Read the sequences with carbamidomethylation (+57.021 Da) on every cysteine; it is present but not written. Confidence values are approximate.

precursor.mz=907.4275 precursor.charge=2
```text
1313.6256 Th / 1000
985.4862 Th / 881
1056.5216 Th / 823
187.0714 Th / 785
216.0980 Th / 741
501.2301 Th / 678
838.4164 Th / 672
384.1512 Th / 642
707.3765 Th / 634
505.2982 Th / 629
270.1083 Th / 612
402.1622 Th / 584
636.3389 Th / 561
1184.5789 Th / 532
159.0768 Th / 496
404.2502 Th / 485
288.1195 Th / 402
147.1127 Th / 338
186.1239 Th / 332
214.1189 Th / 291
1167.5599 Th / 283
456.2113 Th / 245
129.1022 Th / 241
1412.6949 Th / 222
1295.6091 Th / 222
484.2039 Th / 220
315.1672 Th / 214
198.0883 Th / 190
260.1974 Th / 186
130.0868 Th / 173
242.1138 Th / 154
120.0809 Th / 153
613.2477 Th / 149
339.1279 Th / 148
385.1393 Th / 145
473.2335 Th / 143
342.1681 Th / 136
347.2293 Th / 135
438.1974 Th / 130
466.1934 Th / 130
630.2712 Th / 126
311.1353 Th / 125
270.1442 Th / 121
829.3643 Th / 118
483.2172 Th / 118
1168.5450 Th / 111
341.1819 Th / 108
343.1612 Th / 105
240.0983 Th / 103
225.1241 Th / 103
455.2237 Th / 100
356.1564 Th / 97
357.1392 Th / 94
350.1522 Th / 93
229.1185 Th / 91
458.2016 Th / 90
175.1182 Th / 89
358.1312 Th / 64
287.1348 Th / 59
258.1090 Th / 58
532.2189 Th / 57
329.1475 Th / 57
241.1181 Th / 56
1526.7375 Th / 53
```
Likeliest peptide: DATNVEQAFMAMTGSIK - probable
Molecular formula: C76H124N20O27S2; Calculated mass: 1812.8386 Da; Error: +1.0 ppm; Cleavages seen: 15 of 16; Observed mass: 1812.840 Da; Residues whose order the peaks leave open: D1-A2
Ion assignments: 120.08: imm. F, 129.10: y1-H2O, 130.09: y1-NH3, 147.11: y1, 159.08: a2, 186.12: internal NV-CO, 187.07: b2, 198.09: internal TN-H2O, 214.12: internal NV, 216.10: internal TN, 229.12: internal VE, 240.10: internal EQ-H2O, 258.11: internal EQ, 260.20: y2, 270.11: b3-H2O, 287.13: internal ATN, 288.12: b3, 311.14: internal EQA-H2O, 315.17: internal TNV, 329.15: internal EQA, 343.16: internal NVE, 347.23: y3, 350.15: internal AFM, 384.15: b4-H2O, 385.14: b4-NH3, 402.16: b4, 404.25: y4, 473.23: a5, 483.22: b5-H2O, 484.20: b5-NH3, 501.23: b5, 505.30: y5, 613.25: b6-NH3, 630.27: b6, 636.34: y6, 707.38: y7, 829.36: b8, 838.42: y8, 985.49: y9, 1056.52: y10, 1167.56: y11-NH3, 1184.58: y11, 1295.61: y12-H2O, 1313.63: y12, 1412.69: y13, 1526.74: y14

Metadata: Proteins were proteolysed with trypsin. Run on Q Exactive.